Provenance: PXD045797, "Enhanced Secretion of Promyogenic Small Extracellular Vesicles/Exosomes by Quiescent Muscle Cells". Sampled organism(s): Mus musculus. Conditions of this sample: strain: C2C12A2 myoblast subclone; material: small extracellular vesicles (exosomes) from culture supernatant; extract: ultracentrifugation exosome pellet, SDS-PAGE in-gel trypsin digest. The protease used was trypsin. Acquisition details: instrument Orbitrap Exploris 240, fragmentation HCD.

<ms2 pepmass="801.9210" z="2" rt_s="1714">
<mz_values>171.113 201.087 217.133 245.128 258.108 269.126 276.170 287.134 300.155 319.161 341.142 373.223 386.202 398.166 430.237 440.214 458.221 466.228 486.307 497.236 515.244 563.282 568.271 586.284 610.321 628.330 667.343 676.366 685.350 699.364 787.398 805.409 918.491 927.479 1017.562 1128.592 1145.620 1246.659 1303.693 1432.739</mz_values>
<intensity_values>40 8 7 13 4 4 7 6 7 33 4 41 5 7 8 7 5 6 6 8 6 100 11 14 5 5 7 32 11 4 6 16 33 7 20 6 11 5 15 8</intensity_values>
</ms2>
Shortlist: {"VAEGTQVLELPFKGD": "50%", "VAEGTQVIELPFKGD": "50%"}
Observed mass: 1601.827 Da
Peak assignments under the best match: 563.282 y5; 373.223 PFK internal; 171.113 b2; 319.161 y3; 918.491 y8; 676.366 y6; 1017.562 y9; 805.409 y7; 1303.693 y12; 586.284 b6; 245.128 PF internal; 568.271 b6-H2O; 685.350 b7; 1145.620 y10; 1432.739 y13; 201.087 AE internal; 300.155 b3; 276.170 FK internal; 667.343 b7-H2O; 217.133 PF-CO internal; 440.214 b5-H2O; 927.479 b9; 287.134 GTQ internal; 466.228 y4; 1128.592 y10-NH3; 486.307 LPFK internal; 787.398 y7-H2O; 1246.659 y11; 458.221 b5; 386.202 GTQV internal; 258.108 AEG internal; 269.126 GTQ-H2O internal